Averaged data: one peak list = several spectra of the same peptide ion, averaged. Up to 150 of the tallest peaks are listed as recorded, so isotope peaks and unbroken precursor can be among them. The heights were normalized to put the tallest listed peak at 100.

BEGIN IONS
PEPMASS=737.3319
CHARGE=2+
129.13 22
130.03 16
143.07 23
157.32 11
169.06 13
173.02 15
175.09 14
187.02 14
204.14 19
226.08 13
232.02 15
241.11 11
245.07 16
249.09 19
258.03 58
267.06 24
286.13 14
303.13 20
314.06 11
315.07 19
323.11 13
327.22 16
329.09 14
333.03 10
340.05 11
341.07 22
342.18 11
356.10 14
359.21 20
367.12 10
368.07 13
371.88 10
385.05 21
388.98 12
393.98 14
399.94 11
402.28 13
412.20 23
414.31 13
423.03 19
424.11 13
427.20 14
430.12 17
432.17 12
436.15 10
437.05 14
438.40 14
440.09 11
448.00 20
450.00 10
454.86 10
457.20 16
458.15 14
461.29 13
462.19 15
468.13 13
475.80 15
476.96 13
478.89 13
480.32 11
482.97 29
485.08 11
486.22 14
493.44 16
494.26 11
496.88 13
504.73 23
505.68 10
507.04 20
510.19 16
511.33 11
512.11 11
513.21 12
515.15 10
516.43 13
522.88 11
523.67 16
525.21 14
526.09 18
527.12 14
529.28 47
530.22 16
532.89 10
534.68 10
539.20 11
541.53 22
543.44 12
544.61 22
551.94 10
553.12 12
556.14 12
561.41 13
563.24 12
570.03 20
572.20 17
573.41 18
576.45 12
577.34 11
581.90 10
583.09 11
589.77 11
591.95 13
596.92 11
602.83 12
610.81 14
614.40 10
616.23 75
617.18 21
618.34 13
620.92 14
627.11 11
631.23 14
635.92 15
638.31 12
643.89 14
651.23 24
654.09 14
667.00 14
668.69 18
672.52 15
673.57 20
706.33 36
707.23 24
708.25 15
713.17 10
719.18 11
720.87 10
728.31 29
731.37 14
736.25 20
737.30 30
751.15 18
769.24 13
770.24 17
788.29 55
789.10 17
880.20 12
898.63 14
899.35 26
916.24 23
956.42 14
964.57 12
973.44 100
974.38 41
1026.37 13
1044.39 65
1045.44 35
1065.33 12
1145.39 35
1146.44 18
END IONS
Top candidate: AADATAGQGDSPEAGR (very strong)
Mods: none
Cleavages seen: 14 of 15
Order taken from the database: none
Labelled peaks: 143.07: b(2) | 175.09: y(1) | 232.02: y(2) | 258.03: b(3) | 303.13: y(3) | 329.09: b(4) | 412.20: b(5)-H2O | 430.12: b(5) | 432.17: y(4) | 529.28: y(5) | 616.23: y(6) | 617.18: y(6) isotope | 728.31: p-H2O++ | 731.37: y(7) | 788.29: y(8) | 789.10: y(8) isotope | 916.24: y(9) | 973.44: y(10) | 974.38: y(10) isotope | 1044.39: y(11) | 1045.44: y(11) isotope | 1145.39: y(12) | 1146.44: y(12) isotope

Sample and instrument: Sample source (organism): Zea mays. Fragmentation mode: HCD. Expect fragment mass errors of up to 0.5 m/z.